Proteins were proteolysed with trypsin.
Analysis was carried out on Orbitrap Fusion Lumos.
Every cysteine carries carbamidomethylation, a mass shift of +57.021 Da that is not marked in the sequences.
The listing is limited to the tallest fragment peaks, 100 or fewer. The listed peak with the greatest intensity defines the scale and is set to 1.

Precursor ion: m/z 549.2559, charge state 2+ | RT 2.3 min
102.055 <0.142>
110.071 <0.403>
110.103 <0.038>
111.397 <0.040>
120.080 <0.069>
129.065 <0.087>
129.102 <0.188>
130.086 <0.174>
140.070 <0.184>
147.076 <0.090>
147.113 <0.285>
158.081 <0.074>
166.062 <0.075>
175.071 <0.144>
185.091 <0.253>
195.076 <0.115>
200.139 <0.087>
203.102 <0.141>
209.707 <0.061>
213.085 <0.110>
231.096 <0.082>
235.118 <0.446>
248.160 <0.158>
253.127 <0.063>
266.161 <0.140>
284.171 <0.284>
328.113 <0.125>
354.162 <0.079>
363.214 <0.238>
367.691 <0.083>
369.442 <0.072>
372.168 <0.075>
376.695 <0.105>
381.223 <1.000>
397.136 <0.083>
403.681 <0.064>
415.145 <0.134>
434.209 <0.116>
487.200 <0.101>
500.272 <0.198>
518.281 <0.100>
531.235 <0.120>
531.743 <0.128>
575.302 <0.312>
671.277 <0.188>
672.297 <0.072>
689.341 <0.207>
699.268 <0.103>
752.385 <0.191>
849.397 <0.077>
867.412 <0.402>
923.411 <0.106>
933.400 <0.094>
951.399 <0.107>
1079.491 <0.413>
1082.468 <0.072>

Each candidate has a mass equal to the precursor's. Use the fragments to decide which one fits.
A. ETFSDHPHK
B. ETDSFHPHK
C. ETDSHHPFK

B - ETDSFHPHK. b and y ions matched in the spectrum: 8 for A, 10 for B and 7 for C.

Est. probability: 0.99
Marked peaks:
102.055,a1
110.071,H immonium
120.080,F immonium
129.102,y1-H2O
130.086,y1-NH3
147.113,y1
203.102,a2
213.085,b2-H2O
231.096,b2
235.118,HP internal
266.161,y2-H2O
284.171,y2
328.113,b3-H2O
363.214,y3-H2O
367.691,y6-H2O++
372.168,SFH internal
376.695,y6++
381.223,y3
415.145,b4-H2O
434.209,y7++
500.272,y4-H2O
518.281,y4
699.268,b6-H2O
752.385,y6
849.397,y7-H2O
867.412,y7
951.399,b8